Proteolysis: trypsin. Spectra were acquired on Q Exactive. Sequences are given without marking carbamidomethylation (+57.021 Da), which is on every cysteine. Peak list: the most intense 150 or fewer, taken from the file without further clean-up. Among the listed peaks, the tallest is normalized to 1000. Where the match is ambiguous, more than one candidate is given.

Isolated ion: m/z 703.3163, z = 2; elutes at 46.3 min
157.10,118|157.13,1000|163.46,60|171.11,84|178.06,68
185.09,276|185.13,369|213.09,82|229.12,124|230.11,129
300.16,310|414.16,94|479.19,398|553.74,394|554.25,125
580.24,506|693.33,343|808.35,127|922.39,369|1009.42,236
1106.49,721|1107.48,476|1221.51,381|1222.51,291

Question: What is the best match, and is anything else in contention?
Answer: AIDPSNDLTGCDK
Reliability: 99%

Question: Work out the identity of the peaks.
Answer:
479.19  y4
580.24  y5
693.33  y6
808.35  y7
922.39  y8
1009.42  y9
1106.49  y10
553.74  y10^2
1221.51  y11
185.13  b2
300.16  b3
157.13  a2
157.10  int(PS-28)
185.09  int(PS)
213.09  int(DP)
229.12  int(ID)
414.16  int(DPSN)
554.25  y10^2+i
1107.48  y10+i
1222.51  y11+i

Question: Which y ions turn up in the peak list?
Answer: y4, y5, y6, y7, y8, y9, y10 and y11.